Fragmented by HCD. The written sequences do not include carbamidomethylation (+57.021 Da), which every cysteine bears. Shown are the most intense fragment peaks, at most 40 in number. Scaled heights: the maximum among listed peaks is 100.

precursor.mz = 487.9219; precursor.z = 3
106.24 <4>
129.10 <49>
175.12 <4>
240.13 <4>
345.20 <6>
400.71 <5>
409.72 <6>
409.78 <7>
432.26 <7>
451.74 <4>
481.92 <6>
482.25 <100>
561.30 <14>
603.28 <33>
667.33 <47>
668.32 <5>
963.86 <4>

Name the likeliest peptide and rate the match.
KKEEEEKEKER (confidence 99%)

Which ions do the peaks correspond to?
[(129.10, "b2++"), (175.12, "y1+"), (345.20, "y5++"), (400.71, "y6-H2O++"), (409.72, "y6++"), (432.26, "y3+"), (481.92, "precursor-H2O+++"), (482.25, "precursor-NH3+++"), (561.30, "y4+"), (603.28, "y9++"), (667.33, "y10++")]